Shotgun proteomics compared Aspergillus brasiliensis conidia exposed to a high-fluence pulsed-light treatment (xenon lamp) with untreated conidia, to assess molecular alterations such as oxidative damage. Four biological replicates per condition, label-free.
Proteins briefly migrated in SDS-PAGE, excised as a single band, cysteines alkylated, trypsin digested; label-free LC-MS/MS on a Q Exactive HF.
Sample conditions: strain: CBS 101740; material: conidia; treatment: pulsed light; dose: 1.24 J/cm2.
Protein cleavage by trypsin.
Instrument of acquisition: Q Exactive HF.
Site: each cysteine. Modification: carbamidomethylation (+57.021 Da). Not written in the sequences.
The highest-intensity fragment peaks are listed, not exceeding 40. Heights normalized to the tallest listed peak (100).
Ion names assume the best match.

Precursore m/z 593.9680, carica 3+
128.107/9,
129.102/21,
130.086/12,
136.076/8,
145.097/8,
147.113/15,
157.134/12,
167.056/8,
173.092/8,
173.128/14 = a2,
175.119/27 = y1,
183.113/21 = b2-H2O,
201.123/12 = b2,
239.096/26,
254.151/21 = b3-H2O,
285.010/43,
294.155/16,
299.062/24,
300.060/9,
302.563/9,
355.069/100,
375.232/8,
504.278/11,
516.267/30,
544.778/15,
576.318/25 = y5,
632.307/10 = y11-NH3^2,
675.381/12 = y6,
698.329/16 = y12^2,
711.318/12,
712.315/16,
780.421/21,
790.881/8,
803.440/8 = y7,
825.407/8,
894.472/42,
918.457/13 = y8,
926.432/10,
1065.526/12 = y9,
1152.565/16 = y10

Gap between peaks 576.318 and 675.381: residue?
The gap amounts to 99.063; the matching residue is valine (V) at residue mass 99.068.

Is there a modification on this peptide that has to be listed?
No modification to report.

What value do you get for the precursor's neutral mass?
Neutral mass = 3 × (m/z − 1.00728) = 1778.882 Da.

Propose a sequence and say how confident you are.
#1 VTAIDQSFDQVGTKDR 99%

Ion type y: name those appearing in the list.
y1, y5, y6, y7, y8, y9, y10 and y12.